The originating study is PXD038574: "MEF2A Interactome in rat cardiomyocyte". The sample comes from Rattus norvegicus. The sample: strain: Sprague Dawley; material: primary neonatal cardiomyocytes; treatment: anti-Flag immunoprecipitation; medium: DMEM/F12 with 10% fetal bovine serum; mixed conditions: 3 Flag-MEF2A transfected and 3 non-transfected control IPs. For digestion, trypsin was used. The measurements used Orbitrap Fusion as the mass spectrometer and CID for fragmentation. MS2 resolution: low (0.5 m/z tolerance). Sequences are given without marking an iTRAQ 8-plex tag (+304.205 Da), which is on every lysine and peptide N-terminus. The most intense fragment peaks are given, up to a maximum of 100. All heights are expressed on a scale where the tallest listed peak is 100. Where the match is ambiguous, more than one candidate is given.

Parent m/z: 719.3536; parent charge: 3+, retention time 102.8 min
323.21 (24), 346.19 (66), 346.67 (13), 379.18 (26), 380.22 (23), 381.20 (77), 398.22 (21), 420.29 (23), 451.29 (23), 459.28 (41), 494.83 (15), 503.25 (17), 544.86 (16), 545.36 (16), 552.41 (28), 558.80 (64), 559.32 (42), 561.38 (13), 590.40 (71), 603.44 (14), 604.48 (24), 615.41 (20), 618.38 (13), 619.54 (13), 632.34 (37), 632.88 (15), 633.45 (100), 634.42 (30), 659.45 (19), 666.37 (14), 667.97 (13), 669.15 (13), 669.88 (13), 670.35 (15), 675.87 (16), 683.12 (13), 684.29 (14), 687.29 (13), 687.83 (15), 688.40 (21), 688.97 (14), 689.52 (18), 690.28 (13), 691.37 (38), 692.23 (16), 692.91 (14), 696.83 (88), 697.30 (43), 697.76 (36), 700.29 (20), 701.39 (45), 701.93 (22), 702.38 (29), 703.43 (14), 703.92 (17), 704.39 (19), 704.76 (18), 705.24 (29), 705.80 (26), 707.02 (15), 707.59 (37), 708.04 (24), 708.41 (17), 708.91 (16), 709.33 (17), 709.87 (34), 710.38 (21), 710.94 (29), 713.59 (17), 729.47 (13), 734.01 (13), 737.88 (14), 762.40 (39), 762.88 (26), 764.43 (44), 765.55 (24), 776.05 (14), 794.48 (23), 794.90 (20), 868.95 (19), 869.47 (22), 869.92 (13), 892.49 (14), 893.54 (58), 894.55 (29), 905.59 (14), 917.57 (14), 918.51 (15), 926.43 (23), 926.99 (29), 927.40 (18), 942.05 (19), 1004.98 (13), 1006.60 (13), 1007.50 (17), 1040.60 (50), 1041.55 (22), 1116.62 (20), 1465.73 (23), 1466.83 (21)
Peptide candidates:
* DRDPEAQFEMPYVVR (prob. 99%)
Modifications: only the fixed ones | Formula: C88[13C]7H146N25[15N]O29S | Theoretical neutral mass: 2155.0675 Da | Mass error: -13.2 ppm | Explained intensity: 38% | Cleavages seen: 10 of 14 | Protein: Protein arginine N-methyltransferase 5 (Prmt5, A6KGU5) | Protein positions: 491-505 | Taxon: Rattus norvegicus | Measured neutral mass: 2155.039 Da | Order not shown by the fragments: R2-D3, P4-E5, P11-Y12, V14-R15
Annotated peaks:
mz,ion
633.45,y5
696.83,b9^2
346.19,b3^2
558.80,b7^2
893.54,y7
1040.60,y8
764.43,y6
459.28,b5^2
762.40,b10^2
691.37,b3
632.34,b8^2
634.42,y5 13C
894.55,y7 13C
765.55,y6 13C
1465.73,y12
420.29,b1
1041.55,y8 13C
1466.83,y12 13C
1116.62,b7
615.41,y5-H2O
942.05,b13^2
868.95,y14^2
713.59,p-H2O^3
692.23,b3 13C
494.83,b6^2
917.57,b5
892.49,b12^2